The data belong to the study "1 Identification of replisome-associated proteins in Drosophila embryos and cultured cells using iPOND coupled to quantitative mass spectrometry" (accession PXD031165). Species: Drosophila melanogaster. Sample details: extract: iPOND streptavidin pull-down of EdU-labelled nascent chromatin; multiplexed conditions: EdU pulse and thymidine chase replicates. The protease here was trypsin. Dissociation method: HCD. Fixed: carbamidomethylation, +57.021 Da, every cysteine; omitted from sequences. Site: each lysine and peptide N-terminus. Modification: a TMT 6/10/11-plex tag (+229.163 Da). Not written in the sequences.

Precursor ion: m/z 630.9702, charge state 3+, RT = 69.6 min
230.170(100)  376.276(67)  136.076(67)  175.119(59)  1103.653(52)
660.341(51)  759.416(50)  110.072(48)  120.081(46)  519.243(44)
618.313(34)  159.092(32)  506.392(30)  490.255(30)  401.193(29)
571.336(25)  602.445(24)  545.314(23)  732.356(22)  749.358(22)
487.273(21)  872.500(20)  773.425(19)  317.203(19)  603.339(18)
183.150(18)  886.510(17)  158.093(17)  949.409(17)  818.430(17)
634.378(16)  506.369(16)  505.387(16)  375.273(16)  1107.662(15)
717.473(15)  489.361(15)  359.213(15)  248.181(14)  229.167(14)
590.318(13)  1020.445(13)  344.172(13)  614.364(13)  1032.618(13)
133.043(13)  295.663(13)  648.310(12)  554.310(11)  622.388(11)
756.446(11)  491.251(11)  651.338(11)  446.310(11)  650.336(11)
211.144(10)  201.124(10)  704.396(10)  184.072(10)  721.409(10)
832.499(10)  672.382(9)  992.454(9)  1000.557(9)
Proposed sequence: MELTNM[+15.9949]LTEM[+15.9949]NFR (very likely)
Formula: C76[13C]4H132N19[15N]O26S3 | Precursor mass error: -0.0 ppm | Intensity explained: 22% | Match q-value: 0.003 | Precursor neutral mass: 1889.889 Da
What each peak is: 120.081 imm F, 158.093 y1-NH3, 175.119 y1, 230.170 cleaved tag, 490.255 b2, 603.339 b3, 648.310 y5-CH4SO, 749.358 y6-CH4SO, 818.430 b5